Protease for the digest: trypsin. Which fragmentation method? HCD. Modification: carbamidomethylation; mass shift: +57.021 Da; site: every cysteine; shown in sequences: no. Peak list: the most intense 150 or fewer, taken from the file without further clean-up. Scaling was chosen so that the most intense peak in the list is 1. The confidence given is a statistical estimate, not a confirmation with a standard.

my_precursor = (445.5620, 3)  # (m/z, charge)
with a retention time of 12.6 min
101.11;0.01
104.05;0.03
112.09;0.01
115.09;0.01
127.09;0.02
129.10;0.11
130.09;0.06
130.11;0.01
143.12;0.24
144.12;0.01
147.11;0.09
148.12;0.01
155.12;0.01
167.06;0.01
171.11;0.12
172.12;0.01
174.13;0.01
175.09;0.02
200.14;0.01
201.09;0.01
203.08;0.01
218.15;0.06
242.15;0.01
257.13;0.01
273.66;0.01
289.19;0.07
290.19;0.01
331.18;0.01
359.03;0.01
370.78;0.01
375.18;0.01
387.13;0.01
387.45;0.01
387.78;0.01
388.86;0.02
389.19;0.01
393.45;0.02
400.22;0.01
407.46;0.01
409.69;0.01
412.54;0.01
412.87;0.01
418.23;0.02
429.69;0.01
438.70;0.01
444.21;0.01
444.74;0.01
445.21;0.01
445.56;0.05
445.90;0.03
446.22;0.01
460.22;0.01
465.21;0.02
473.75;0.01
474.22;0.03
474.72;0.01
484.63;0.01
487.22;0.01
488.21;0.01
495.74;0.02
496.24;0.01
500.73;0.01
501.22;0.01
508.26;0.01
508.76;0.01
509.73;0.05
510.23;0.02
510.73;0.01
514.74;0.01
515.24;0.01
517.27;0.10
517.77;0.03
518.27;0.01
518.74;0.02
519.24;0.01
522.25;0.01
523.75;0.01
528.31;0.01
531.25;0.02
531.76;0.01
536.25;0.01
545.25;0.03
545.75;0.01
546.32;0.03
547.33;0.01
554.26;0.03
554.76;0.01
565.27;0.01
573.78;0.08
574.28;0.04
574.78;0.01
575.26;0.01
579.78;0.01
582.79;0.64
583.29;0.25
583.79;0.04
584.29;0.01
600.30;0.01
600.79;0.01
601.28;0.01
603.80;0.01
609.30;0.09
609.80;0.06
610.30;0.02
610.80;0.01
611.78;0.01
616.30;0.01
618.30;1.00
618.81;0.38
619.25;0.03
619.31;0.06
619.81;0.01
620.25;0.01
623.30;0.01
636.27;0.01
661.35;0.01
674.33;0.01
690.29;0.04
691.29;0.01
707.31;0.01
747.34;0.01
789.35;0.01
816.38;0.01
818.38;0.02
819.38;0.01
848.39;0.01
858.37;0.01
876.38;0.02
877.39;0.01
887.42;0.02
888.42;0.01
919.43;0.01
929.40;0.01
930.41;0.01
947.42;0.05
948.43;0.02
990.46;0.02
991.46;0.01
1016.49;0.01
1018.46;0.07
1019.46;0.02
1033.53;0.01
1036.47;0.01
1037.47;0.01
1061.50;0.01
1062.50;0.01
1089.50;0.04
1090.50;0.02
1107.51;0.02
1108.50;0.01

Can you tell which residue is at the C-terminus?
Lysine, written K.

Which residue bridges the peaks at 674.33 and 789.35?
Peak-to-peak difference 115.02; matches aspartate (D), residue mass 115.03.

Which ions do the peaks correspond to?
  618.30 y11 2+
  582.79 y10 2+
  618.81 y11 2+ isotope
  583.29 y10 2+ isotope
  143.12 a2
  171.11 b2
  129.10 y1-H2O
  517.27 y9 2+
  147.11 y1
  609.30 y11-H2O 2+
  573.78 y10-H2O 2+
  289.19 y3
  619.31 y11 2+ 2nd isotope
  218.15 y2
  609.80 y11-H2O 2+ isotope
  130.09 y1-NH3
  445.56 p 3+
  574.28 y10-H2O 2+ isotope
  583.79 y10 2+ 2nd isotope
  104.05 imm M
  546.32 y5
  517.77 y9 2+ isotope
  445.90 p 3+ isotope
  418.23 y4
  175.09 AM-CO internal
  388.86 y10 3+
  610.30 y11-H2O 2+ 2nd isotope
  200.14 y2-H2O
  412.54 y11 3+
  400.22 y4-H2O
  508.26 y9-H2O 2+
  619.81 y11 2+ 3rd isotope
  331.18 y6 2+
  144.12 a2 isotope
  574.78 y10-H2O 2+ 2nd isotope
  412.87 y11 3+ isotope
  112.09 imm R-NH3
  508.76 y9-H2O 2+ isotope
  172.12 b2 isotope
  273.66 y5 2+
  547.33 y5 isotope
  101.11 imm K
  203.08 AM internal
  514.74 b9-H2O 2+
  674.33 b6
  473.75 y8 2+
  789.35 b7
  201.09 EA internal
  389.19 y10 3+ isotope
  528.31 y5-H2O
  1016.49 y9-NH3
  661.35 y6
  610.80 y11-H2O 2+ 3rd isotope
  523.75 b9 2+
  130.11 y1-H2O isotope
  584.29 y10 2+ 3rd isotope
  446.22 AMSR internal
  148.12 y1 isotope
  518.27 y9 2+ 2nd isotope
  1033.53 y9
  488.21 SRED internal
  290.19 y3 isotope
  375.18 MSR internal
  515.24 b9-H2O 2+ isotope

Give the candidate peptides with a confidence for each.
VAMSREDKEAAK - 99%